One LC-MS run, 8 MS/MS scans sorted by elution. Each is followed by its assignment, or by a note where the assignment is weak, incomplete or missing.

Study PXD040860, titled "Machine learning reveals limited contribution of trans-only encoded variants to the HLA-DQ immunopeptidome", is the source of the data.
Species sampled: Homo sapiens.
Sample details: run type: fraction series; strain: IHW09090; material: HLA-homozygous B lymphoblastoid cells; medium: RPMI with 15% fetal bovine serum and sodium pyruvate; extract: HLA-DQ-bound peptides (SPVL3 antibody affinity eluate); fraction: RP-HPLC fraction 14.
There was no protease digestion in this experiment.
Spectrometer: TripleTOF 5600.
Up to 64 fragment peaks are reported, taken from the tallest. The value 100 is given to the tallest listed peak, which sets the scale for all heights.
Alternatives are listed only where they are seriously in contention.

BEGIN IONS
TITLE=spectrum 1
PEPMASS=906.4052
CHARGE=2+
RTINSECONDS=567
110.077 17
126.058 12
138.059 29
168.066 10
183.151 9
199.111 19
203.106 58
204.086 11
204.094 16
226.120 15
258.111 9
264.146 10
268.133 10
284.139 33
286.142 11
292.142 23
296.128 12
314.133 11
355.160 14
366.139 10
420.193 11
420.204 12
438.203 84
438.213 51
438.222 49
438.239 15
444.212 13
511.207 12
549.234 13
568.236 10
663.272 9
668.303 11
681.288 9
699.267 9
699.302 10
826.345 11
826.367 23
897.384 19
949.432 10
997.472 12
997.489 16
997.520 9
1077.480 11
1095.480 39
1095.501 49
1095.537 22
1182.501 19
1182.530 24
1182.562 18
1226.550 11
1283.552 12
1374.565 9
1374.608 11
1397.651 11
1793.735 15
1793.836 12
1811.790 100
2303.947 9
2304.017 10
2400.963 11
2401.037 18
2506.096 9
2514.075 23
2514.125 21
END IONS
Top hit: TPSENTSPTAGTTEPGHQ (confidence 99%)
PTMs: none
Bonds covered: 11 of 17
Identified fragments: 284.139: y2, 438.213: y4, 668.303: y6, 826.367: y8, 897.384: y9, 1095.501: y11, 1182.530: y12, 1283.552: y13, 1397.651: y14, 699.302: y14++, 199.111: b2, 286.142: b3, 1374.608: b14, 420.204: y4-H2O, 549.234: y5-H2O, 1077.480: y11-H2O, 268.133: b3-H2O, 511.207: b5-H2O, 1811.790: parent, 292.142: PGH internal, 296.128: PSE-H2O internal, 314.133: PSE internal

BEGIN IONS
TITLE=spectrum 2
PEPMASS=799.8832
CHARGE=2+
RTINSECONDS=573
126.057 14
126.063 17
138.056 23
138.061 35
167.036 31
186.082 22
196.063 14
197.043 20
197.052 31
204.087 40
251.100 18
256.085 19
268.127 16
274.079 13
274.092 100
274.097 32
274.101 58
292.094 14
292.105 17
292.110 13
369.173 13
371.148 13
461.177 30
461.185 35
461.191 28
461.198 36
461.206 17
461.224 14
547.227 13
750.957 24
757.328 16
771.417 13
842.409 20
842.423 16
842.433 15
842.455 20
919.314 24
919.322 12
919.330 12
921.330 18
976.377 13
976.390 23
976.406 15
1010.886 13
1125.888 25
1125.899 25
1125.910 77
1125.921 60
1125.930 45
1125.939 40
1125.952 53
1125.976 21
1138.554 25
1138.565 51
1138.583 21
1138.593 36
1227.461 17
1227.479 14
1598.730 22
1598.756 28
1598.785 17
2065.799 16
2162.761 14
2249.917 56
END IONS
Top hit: SPTSGGGKVAPAQPSEE (confidence 60%)
Identified fragments: 461.185: y4, 757.328: y7, 842.433: b10, 1138.583: b13, 268.127: b3-H2O, 1598.756: parent

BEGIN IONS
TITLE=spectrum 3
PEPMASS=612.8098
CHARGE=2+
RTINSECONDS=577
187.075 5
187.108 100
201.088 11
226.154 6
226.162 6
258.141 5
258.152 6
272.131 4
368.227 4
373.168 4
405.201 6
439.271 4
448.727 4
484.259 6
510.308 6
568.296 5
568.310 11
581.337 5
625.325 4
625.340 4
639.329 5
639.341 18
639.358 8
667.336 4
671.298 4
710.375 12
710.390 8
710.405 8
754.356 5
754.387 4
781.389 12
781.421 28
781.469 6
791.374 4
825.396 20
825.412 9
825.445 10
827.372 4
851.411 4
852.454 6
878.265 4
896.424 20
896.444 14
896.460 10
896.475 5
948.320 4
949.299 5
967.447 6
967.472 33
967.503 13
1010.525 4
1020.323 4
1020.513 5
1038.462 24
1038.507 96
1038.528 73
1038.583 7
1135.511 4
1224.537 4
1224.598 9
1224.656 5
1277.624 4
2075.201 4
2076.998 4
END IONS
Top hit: GEAPKAAEAAAAPA (confidence 99%)
PTMs: none
Bonds covered: 9 of 13
Identified fragments: 187.108: y2, 258.141: y3, 967.503: y11, 1038.583: y12, 187.075: b2, 625.325: b7, 754.387: b8, 825.412: b9, 896.444: b10, 448.727: b10++, 967.472: b11, 484.259: b11++, 1038.528: b12, 568.296: b13++, 852.454: y10-H2O, 1020.513: b12-H2O, 1010.525: a12, 368.227: APKA internal, 568.310: PKAAEA internal

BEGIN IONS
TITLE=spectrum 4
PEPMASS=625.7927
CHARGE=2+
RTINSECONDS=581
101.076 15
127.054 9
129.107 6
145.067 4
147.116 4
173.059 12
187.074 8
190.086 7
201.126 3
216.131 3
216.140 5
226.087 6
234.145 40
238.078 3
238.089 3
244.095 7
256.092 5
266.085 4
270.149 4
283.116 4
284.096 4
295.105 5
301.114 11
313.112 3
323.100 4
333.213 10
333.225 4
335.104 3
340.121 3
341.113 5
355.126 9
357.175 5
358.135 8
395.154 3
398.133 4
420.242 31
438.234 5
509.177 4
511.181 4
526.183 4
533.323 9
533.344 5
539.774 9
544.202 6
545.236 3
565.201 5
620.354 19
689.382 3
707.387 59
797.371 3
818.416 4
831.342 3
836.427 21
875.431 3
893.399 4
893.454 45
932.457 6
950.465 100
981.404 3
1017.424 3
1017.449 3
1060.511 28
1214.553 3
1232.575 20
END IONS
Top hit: GDQGGESSLSVSK (confidence 99%)
PTMs: none
Bonds covered: 11 of 12
Identified fragments: 147.116: y1, 234.145: y2, 333.213: y3, 420.242: y4, 533.323: y5, 620.354: y6, 707.387: y7, 836.427: y8, 893.454: y9, 950.465: y10, 539.774: y11++, 173.059: b2, 301.114: b3, 358.135: b4, 544.202: b6, 831.342: b9, 1017.449: b11, 216.131: y2-H2O, 689.382: y7-H2O, 818.416: y8-H2O, 875.431: y9-H2O, 438.234: y9-H2O++, 932.457: y10-H2O, 1060.511: y11-H2O, 284.096: b3-NH3, 340.121: b4-H2O, 341.113: b4-NH3, 398.133: b5-NH3, 526.183: b6-H2O, 187.074: GE internal, 201.126: SL internal, 244.095: DQ internal

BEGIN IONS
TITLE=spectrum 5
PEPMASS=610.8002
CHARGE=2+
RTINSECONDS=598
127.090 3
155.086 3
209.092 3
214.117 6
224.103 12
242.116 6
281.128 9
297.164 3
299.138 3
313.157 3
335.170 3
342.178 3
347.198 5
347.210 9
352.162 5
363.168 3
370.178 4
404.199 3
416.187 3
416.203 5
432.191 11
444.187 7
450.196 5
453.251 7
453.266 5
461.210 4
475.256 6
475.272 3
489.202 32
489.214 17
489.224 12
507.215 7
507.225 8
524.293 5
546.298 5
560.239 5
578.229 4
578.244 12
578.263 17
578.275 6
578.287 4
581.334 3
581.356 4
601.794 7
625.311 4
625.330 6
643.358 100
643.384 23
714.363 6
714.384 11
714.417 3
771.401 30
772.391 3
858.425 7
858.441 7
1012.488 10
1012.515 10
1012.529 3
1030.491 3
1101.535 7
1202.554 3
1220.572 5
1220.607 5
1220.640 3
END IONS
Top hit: (pyro)-QPGPSGAPAQRAT (confidence 99%)
PTMs: cyclisation to pyroglutamate on the N-terminus
Bonds covered: 10 of 12
Identified fragments: 347.198: y3, 475.256: y4, 546.298: y5, 643.358: y6, 714.384: y7, 771.401: y8, 858.441: y9, 1012.515: y11, 209.092: b2, 363.168: b4, 450.196: b5, 507.215: b6, 578.263: b7, 1030.491: b11, 1101.535: b12, 625.330: y6-H2O, 432.191: b5-H2O, 489.214: b6-H2O, 560.239: b7-H2O, 1012.488: b11-H2O, 507.225: b11-NH3++, 335.170: a4, 601.794: parent-H2O++, 1220.607: parent, 224.103: GPS-H2O internal, 242.116: GPS internal, 299.138: GPSG internal, 453.251: PAQR internal, 524.293: PAQRA internal

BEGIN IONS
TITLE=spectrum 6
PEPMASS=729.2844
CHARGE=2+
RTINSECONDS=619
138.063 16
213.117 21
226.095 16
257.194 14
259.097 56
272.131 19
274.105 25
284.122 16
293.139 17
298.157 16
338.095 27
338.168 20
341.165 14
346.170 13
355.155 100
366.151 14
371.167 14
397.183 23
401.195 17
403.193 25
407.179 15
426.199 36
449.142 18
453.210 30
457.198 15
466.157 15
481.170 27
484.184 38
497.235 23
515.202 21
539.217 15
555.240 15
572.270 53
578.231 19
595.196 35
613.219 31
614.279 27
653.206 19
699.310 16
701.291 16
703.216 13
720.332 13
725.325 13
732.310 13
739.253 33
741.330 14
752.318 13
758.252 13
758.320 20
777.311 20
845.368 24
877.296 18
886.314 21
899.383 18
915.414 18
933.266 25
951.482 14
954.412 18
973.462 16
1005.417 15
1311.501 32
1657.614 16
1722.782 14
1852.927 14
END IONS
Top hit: (pyro)-QNEEESGEPEQAAG (confidence 95%)
PTMs: cyclisation to pyroglutamate on the N-terminus
Bonds covered: 7 of 13
Identified fragments: 346.170: y4, 572.270: y6, 701.291: y7, 758.320: y8, 845.368: y9, 484.184: b4, 613.219: b5, 886.314: b8, 1311.501: b12, 457.198: y5-H2O, 555.240: y6-NH3, 741.330: y8-NH3, 338.095: b3-NH3, 466.157: b4-H2O, 595.196: b5-H2O, 739.253: b7-H2O, 274.105: ESG internal, 284.122: GEP internal, 426.199: PEQA internal, 497.235: PEQAA internal

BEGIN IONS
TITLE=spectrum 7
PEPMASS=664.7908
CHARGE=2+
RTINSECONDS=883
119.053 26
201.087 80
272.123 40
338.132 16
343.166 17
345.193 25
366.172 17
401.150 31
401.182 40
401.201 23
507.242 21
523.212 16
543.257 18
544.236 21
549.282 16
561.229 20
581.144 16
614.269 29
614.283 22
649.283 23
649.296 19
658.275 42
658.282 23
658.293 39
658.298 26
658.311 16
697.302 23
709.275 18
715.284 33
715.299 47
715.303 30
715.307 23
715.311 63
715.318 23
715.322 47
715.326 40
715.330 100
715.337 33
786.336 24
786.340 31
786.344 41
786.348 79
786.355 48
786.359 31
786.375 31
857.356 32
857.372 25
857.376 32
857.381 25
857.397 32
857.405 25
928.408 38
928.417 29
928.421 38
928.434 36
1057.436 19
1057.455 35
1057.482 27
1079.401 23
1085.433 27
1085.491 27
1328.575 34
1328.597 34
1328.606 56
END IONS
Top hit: AEAEAAAGPGPCER (confidence 98%)
PTMs: none
Bonds covered: 8 of 13
Identified fragments: 561.229: y5, 658.298: y6, 715.318: y7, 786.355: y8, 857.397: y9, 928.434: y10, 1057.482: y11, 201.087: b2, 272.123: b3, 543.257: b6, 614.283: b7, 544.236: y5-NH3, 697.302: y7-H2O, 1328.597: parent, 343.166: AEAA internal

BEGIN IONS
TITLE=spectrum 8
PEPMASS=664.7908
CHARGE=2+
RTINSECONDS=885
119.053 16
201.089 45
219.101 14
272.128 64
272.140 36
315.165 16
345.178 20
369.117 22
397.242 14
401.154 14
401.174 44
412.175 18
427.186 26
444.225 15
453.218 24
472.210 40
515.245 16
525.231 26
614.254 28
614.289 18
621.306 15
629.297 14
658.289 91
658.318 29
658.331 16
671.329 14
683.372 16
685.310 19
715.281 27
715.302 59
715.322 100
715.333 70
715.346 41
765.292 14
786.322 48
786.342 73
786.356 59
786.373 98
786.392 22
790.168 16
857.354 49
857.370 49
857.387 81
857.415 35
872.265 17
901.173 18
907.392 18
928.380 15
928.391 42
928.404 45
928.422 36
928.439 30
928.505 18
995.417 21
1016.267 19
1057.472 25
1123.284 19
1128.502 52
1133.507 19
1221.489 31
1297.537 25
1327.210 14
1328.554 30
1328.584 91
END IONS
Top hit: AEAEAAAGPGPCER (confidence 98%)
PTMs: none
Bonds covered: 8 of 13
Identified fragments: 658.289: y6, 715.322: y7, 786.356: y8, 857.387: y9, 928.439: y10, 1057.472: y11, 1128.502: y12, 629.297: y13++, 201.089: b2, 272.128: b3, 401.174: b4, 472.210: b5, 614.289: b7, 671.329: b8, 525.231: b6-H2O